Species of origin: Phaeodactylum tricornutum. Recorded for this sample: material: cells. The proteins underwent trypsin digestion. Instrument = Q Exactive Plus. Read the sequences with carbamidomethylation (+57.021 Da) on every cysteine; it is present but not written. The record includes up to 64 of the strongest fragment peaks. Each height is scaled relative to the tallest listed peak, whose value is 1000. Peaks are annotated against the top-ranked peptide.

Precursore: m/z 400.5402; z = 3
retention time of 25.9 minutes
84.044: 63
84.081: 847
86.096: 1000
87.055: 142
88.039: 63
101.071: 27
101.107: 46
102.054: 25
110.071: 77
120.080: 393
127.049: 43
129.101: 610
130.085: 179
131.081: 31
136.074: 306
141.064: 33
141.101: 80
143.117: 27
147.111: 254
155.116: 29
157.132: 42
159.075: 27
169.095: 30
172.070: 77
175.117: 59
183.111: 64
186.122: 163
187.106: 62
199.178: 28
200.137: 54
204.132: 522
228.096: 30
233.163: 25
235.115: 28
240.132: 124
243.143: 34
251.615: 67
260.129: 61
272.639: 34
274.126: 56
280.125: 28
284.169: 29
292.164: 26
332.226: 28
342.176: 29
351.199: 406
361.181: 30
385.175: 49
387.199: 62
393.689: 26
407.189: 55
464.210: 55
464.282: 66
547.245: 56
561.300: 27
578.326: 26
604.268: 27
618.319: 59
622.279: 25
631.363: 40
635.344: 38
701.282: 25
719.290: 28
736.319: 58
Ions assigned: 147.111 -> y1+ +K, 204.132 -> y2+ +G, 351.199 -> y3+ +F, 464.282 -> y4+ +I, 578.326 -> y5+ +N, 635.344 -> y6+ +G, 292.164 -> b2+ +KY, 407.189 -> b3+ +D, 464.210 -> b4+ +G, 622.279 -> b6+ +TG, 736.319 -> b7+ +N, 129.101 -> y1-H2O+, 130.085 -> y1-NH3+, 186.122 -> y2-H2O+, 187.106 -> y2-NH3+, 561.300 -> y5-NH3+, 618.319 -> y6-NH3+, 547.245 -> b5-H2O+, 274.126 -> b5-H2O++, 604.268 -> b6-H2O+, 719.290 -> b7-NH3+, 101.107 -> a1+, 131.081 -> GT-CO internal, 141.064 -> GT-H2O internal, 159.075 -> GT internal, 172.070 -> GN internal, 84.081 -> immonium K-NH3, 86.096 -> immonium L/I, 87.055 -> immonium N, 88.039 -> immonium D, 120.080 -> immonium F, 136.074 -> immonium Y
Ranking:
#1 KYDGTGNIFGK [confident]
Chemical formula: C54H82N14O17; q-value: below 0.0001; Protein: Uncharacterized protein (PTTT1_LOCUS38494, A0A8J9X6N9); Measured neutral mass: 1198.599 Da; Order taken from the database: K1-Y2